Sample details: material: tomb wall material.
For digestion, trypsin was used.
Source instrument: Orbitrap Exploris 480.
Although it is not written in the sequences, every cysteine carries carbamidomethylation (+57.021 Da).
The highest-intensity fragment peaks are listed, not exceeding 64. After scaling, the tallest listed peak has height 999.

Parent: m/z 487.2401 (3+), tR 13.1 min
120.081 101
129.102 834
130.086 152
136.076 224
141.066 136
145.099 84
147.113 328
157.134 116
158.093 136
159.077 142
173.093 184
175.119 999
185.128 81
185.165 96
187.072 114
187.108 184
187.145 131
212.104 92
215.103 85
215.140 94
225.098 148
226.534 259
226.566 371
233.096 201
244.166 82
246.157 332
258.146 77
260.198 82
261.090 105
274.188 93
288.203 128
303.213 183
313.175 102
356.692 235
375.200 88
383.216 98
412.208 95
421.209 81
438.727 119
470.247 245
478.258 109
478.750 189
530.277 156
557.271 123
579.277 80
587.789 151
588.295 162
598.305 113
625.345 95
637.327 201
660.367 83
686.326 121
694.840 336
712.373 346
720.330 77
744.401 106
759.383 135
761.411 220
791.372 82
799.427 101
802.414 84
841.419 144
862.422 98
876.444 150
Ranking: {"ADVDRYAAQSHAR": "very high, 99%"}
Chemical formula: C60H94N22O21; Monoisotopic mass: 1458.6964 Da; Precursor mass error: +1.4 ppm; Explained intensity: 36%; Cleavages seen: 12 of 12; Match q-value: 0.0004; Measured neutral mass: 1458.698 Da; Order taken from the database: none
Peaks accounted for:
120.081 101 ?
129.102 834 ?
130.086 152 ?
136.076 224 imm. Y
141.066 136 ?
145.099 84 ?
147.113 328 ?
157.134 116 ?
158.093 136 y1-NH3
159.077 142 a2
173.093 184 ?
175.119 999 y1
185.128 81 ?
185.165 96 ?
187.072 114 b2
187.108 184 ?
187.145 131 ?
212.104 92 ?
215.103 85 ?
215.140 94 ?
225.098 148 ?
226.534 259 ?
226.566 371 ?
233.096 201 ?
244.166 82 ?
246.157 332 y2
258.146 77 a3
260.198 82 ?
261.090 105 ?
274.188 93 ?
288.203 128 ?
303.213 183 ?
313.175 102 ?
356.692 235 ?
375.200 88 ?
383.216 98 y3
412.208 95 ?
421.209 81 ?
438.727 119 ?
470.247 245 y4
478.258 109 ?
478.750 189 ?
530.277 156 y9(2+)
557.271 123 b5
579.277 80 y10-NH3(2+)
587.789 151 y10(2+)
588.295 162 y10(2+)+i
598.305 113 y5
625.345 95 ?
637.327 201 y11(2+)
660.367 83 ?
686.326 121 y12-NH3(2+)
694.840 336 y12(2+)
712.373 346 ?
720.330 77 b6
744.401 106 ?
759.383 135 ?
761.411 220 ?
791.372 82 b7
799.427 101 ?
802.414 84 ?
841.419 144 ?
862.422 98 ?
876.444 150 ?